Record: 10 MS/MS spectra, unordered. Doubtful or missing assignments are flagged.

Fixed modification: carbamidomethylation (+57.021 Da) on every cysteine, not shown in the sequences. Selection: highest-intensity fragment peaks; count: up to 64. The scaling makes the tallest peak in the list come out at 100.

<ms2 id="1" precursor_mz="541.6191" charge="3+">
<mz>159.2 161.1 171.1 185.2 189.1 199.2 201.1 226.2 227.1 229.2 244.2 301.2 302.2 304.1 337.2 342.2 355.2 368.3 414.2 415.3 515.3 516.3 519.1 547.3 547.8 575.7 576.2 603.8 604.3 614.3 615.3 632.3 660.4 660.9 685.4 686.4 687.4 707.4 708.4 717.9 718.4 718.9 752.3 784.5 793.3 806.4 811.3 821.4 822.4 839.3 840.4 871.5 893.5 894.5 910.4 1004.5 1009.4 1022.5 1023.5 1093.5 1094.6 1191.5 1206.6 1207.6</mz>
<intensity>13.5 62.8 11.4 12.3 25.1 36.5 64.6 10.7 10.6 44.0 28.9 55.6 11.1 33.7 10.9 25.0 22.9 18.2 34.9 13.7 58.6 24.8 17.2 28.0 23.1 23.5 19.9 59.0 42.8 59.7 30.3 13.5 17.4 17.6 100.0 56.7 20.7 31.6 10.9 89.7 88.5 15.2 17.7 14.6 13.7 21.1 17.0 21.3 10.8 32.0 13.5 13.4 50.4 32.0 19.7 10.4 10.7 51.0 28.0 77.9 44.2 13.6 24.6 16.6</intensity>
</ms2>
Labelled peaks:
| m/z | ion |
|---|---|
| 244.2 | y2 +PK |
| 301.2 | y3 +G |
| 414.2 | y4 +L |
| 515.3 | y5 +T |
| 614.3 | y6 +V |
| 685.4 | y7 +A |
| 784.5 | y8 +V |
| 871.5 | y9 +S |
| 1022.5 | y10 +E[+21.9819] |
| 1093.5 | y11 +A |
| 547.3 | y11^2 |
| 1206.6 | y12 +L |
| 603.8 | y12^2 |
| 660.4 | y13^2 +I |
| 717.9 | y14^2 +D |
| 189.1 | b2 +GM |
| 304.1 | b3 +D |
| 752.3 | b7 |
| 839.3 | b8 +S |
| 1009.4 | b10 +VA |
| 226.2 | y2-18 |
| 1004.5 | y10-18 |
| 171.1 | b2-18 |
| 821.4 | b8-18 |
| 1191.5 | b12-18 |
| 161.1 | a2 |
| 415.3 | y4 M+1 |
| 516.3 | y5 M+1 |
| 615.3 | y6 M+1 |
| 686.4 | y7 M+1 |
| 822.4 | b8-18 M+1 |
| 840.4 | b8 M+1 |
| 1023.5 | y10 M+1 |
| 1094.6 | y11 M+1 |
| 1207.6 | y12 M+1 |
Suggested sequence: GMDILAESVAVTLGPK plus a sodium ion in place of a proton (+21.982 Da), site not determined
P(correct): 0.90

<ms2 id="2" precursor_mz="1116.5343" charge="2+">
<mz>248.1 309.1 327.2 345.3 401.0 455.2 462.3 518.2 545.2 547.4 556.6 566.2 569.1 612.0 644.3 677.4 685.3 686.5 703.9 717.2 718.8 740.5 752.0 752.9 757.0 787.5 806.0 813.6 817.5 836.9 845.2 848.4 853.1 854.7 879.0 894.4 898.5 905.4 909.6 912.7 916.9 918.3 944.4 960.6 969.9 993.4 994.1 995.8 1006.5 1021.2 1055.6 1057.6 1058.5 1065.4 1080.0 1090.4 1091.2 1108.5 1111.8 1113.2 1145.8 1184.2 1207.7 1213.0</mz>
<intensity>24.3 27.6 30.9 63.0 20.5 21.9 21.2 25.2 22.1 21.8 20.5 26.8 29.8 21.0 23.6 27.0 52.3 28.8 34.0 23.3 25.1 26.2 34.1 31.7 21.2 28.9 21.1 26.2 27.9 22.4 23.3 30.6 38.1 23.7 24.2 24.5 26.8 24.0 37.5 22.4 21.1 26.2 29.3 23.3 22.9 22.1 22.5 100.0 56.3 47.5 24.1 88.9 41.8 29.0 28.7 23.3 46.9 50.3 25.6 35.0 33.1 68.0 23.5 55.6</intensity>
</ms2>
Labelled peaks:
| m/z | ion |
|---|---|
| 248.1 | y2 +TK |
| 545.2 | y5 +SLP |
| 960.6 | y9 |
| 1057.6 | y10 +P |
| 327.2 | b3-18 |
| 717.2 | a7 |
| 905.4 | a9 |
| 345.3 | y3 or b3 |
| 1058.5 | y10 M+1 |
Suggested sequence: ETNPTSDTSNQPSIQSSLPTK
P(correct): 0.60

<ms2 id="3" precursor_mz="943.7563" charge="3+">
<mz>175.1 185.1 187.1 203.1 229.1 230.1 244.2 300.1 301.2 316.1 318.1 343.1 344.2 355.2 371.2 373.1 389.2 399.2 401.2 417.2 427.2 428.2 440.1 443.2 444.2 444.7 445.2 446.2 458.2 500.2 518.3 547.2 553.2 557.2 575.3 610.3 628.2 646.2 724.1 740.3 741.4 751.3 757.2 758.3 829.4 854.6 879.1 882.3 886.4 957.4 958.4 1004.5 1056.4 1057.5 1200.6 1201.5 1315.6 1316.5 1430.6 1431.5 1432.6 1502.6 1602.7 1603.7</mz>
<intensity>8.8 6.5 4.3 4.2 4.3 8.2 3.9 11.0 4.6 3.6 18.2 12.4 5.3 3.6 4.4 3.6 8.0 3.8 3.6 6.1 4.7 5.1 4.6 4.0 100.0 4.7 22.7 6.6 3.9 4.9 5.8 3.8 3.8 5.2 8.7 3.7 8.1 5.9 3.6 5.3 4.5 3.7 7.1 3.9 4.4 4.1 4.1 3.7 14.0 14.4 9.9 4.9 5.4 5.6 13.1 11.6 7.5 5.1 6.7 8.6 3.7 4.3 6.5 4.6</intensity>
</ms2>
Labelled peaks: none
Suggested sequence: unidentified

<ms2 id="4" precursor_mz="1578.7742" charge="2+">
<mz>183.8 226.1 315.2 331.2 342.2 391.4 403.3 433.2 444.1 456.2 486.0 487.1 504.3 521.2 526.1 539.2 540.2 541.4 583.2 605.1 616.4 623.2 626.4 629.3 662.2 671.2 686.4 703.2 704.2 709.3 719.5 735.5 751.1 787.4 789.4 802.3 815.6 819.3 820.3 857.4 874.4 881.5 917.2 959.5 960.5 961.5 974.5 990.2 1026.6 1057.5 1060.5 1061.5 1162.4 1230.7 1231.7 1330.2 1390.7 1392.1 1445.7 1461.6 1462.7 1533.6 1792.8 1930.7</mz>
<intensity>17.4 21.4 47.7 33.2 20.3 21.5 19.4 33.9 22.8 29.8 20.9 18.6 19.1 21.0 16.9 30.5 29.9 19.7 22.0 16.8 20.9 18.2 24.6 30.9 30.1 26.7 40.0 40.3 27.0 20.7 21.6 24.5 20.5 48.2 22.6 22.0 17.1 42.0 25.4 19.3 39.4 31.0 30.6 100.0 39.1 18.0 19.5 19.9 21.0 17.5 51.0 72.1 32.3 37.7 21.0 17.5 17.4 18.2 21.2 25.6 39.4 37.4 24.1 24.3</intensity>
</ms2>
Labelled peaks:
| m/z | ion |
|---|---|
| 331.2 | y3 +GVR |
| 959.5 | y9 |
| 1060.5 | y10 +T |
| 1230.7 | y12 +GI |
| 1390.7 | y13 +C |
| 1461.6 | y14 +A |
| 1792.8 | y17 +LFA |
| 1061.5 | y20^2 +ETV |
| 819.3 | b7 |
| 686.4 | y6-18 |
| 787.4 | y7-18 |
| 802.3 | b7-17 |
| 820.3 | b7 M+1 |
| 960.5 | y9 M+1 |
| 1231.7 | y12 M+1 |
Suggested sequence: VYNAEELASGETVLFAACGITPGTLMEGVR via the M+1 peak
P(correct): 0.90

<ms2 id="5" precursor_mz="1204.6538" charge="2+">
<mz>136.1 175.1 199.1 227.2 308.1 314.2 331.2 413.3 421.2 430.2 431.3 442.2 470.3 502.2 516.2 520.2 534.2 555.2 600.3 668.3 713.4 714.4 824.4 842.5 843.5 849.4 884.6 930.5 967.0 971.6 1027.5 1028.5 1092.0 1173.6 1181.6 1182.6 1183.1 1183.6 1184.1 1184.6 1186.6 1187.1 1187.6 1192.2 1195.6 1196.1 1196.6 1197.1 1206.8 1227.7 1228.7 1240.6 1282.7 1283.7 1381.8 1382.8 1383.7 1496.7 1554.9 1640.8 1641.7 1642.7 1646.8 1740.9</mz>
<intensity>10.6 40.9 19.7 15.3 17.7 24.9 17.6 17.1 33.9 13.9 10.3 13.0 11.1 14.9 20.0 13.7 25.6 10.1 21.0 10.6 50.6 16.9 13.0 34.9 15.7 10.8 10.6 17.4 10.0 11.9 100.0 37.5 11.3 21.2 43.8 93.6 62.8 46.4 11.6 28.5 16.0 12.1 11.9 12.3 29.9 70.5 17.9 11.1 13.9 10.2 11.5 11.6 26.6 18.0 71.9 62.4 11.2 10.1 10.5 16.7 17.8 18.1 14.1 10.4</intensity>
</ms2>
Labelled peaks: none
Suggested sequence: unassigned

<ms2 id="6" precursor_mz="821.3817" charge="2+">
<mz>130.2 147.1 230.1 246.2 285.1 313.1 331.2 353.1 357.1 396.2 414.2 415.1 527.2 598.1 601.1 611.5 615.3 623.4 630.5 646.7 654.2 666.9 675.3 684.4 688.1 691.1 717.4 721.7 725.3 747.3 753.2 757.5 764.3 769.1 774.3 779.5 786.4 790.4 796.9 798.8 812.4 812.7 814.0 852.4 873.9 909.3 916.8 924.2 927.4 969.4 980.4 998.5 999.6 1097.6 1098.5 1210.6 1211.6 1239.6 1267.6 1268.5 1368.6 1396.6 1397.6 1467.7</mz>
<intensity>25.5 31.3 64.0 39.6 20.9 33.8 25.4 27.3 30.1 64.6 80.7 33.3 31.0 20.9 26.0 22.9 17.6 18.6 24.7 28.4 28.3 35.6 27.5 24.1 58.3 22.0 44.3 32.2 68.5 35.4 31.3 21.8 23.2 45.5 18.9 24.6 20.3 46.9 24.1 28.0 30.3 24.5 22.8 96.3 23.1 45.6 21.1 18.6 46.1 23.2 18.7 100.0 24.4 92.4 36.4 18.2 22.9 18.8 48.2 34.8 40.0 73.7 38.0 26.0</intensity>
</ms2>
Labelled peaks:
| m/z | ion |
|---|---|
| 147.1 | y1 +K |
| 246.2 | y2 +V |
| 790.4 | y8 |
| 396.2 | y8^2 |
| 927.4 | y9 +D[+21.9819] |
| 998.5 | y10 +A |
| 1097.6 | y11 +V |
| 1210.6 | y12 +I |
| 230.1 | b2 +DN |
| 331.2 | b3 +T |
| 852.4 | b8 |
| 909.3 | b9 +G |
| 1267.6 | b13 |
| 1396.6 | b14 +E |
| 130.2 | y1-17 |
| 980.4 | y10-18 |
| 313.1 | b3-18 |
| 414.2 | b4-18 |
| 527.2 | b5-18 |
| 1239.6 | a13 |
| 1467.7 | a15 |
| 812.4 | parent-18^2 |
| 999.6 | y10 M+1 |
| 1098.5 | y11 M+1 |
| 1268.5 | b13 M+1 |
| 1397.6 | b14 M+1 |
Suggested sequence: DNTTIVADGGTAEEVK with a sodium ion in place of a proton (+21.982 Da) (unlocalised)
P(correct): 0.90

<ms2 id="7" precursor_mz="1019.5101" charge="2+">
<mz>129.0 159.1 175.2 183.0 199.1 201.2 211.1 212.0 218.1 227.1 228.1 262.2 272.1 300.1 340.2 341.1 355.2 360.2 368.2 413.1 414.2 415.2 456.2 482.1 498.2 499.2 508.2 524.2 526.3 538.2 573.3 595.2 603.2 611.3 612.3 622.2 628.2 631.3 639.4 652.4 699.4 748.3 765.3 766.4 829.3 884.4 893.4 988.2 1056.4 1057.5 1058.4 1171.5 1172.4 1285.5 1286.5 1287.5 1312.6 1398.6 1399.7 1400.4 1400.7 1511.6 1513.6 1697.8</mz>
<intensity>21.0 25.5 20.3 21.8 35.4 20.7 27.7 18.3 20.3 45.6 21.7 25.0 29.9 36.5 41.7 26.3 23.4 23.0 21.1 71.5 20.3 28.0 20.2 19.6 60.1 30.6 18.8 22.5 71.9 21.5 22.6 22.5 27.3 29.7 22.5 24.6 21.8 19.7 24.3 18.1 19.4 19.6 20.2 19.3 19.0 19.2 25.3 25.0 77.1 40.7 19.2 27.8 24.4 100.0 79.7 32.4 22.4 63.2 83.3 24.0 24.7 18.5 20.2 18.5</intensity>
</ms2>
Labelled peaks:
| m/z | ion |
|---|---|
| 175.2 | y1 +R |
| 262.2 | y2 +S |
| 538.2 | y4 +FE |
| 765.3 | y6 +QV |
| 893.4 | y7 +Q |
| 1056.4 | y8 +Y |
| 1171.5 | y9 +D |
| 1285.5 | y10 +N |
| 1398.6 | y11 +I |
| 1511.6 | y12 +L |
| 1697.8 | y13 +W |
| 211.1 | b2 +LP |
| 340.2 | b3 +E |
| 526.3 | b4 +W |
| 639.4 | b5 +L |
| 1400.7 | b11 |
| 748.3 | y6-17 |
| 508.2 | b4-18 |
| 183.0 | a2 |
| 498.2 | a4 |
| 611.3 | a5 |
| 159.1 | imm W |
| 1057.5 | y8 M+1 |
| 1172.4 | y9 M+1 |
| 1286.5 | y10 M+1 |
Suggested sequence: LPEWLINDYQQVFESR via the M+1 peak
P(correct): 0.99

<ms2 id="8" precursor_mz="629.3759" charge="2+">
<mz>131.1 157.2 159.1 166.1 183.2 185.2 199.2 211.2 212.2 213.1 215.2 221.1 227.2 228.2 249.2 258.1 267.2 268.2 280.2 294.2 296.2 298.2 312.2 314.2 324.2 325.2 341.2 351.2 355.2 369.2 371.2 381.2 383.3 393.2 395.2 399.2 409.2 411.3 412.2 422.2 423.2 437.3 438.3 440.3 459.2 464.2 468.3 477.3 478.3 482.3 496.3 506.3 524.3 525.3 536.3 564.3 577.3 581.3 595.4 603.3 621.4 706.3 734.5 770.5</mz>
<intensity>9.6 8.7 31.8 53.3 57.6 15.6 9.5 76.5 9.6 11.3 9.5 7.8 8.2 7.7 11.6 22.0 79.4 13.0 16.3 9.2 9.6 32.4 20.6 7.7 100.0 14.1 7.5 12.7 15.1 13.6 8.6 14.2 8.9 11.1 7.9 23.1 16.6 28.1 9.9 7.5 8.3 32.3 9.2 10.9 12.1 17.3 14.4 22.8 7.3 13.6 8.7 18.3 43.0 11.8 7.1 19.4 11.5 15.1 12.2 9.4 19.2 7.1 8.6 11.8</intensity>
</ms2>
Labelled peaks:
| m/z | ion |
|---|---|
| 166.1 | y1 +F |
| 267.2 | y2 +T |
| 477.3 | y4 +PI |
| 564.3 | y5 +S |
| 159.1 | b2 +SA |
| 258.1 | b3 +V |
| 355.2 | b4 +P |
| 468.3 | b5 +I |
| 581.3 | b6 +I |
| 249.2 | y2-18 |
| 459.2 | y4-18 |
| 131.1 | a2 |
| 440.3 | a5 |
| 478.3 | y4 M+1 |
Suggested sequence: SAVPIIISPITF
P(correct): 0.99
Peptide ends: one end was not made by the enzyme

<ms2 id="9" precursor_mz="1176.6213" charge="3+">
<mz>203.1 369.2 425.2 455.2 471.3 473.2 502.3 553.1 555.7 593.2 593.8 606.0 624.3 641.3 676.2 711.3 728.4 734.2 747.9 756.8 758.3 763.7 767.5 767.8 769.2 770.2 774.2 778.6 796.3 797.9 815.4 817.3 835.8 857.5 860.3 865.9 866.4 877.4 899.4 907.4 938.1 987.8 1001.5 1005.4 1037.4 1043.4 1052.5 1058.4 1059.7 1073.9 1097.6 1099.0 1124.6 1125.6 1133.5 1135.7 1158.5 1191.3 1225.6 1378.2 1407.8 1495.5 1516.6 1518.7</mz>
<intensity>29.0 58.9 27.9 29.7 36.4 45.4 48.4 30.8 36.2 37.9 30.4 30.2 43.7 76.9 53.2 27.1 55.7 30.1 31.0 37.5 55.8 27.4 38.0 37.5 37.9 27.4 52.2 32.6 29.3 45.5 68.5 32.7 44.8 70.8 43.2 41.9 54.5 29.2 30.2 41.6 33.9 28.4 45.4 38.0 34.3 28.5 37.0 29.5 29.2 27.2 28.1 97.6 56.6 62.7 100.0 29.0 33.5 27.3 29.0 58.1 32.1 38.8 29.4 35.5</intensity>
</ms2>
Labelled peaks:
| m/z | ion |
|---|---|
| 473.2 | y5 |
| 641.3 | y7 +PA |
| 728.4 | y8 +S |
| 815.4 | y9 +S |
| 1124.6 | y12 +PIV |
| 1225.6 | y13 +T |
| 797.9 | y17^2 |
| 1099.0 | y23^2 |
| 907.4 | b8 |
| 1133.5 | b10 +EP |
| 767.5 | b14^2 |
| 455.2 | y5-18 |
| 711.3 | y8-17 |
| 1058.4 | b20-18^2 or b20-17^2 |
Suggested sequence: TPIPIQKEEPPTTTNTVSTPVATPIVSSPAPN[+0.9840]GGK
P(correct): 0.65

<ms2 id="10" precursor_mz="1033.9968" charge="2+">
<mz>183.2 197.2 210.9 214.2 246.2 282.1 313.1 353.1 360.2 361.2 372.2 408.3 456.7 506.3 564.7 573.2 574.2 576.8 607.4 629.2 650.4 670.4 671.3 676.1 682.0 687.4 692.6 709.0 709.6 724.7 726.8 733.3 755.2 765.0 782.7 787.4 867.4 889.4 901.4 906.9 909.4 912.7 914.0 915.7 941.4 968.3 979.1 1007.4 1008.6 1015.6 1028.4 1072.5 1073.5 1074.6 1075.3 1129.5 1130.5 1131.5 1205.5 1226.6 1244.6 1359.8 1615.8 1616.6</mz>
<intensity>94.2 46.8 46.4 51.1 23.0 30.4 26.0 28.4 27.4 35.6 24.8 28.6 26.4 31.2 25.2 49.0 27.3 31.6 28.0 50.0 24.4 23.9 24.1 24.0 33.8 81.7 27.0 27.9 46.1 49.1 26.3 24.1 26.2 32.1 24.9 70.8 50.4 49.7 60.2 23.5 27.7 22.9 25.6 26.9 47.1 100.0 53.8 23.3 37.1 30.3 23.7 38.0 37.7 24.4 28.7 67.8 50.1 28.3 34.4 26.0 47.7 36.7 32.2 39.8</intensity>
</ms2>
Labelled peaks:
| m/z | ion |
|---|---|
| 246.2 | y2 +AR |
| 360.2 | y3 +N |
| 573.2 | y5 +NV |
| 687.4 | y6 +N |
| 901.4 | y8 +DV |
| 1015.6 | y9 +N |
| 1072.5 | y10 +G |
| 1129.5 | y11 +G |
| 1244.6 | y12 +N[+0.9840] |
| 1359.8 | y13 +D |
| 1615.8 | y16 +AAN |
| 1226.6 | y12-18 |
| 671.3 | y13-18^2 |
| 506.3 | b5-17 |
| 214.2 | a2 |
| 1130.5 | y11 M+1 |
Suggested sequence: QIPIAANDN[+0.9840]GGNDVNNVNAR
P(correct): 0.85
Not ruled out: QIPIAANDNGGN[+0.9840]DVNNVNAR (0.05)

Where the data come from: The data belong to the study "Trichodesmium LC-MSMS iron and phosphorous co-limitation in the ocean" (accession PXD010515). Sample origin: Trichodesmium erythraeum IMS101. Recorded for this sample: strain: IMS101. Enzyme: trypsin. The mass spectrometer was Orbitrap Fusion. MS2 resolution: low (0.5 m/z tolerance).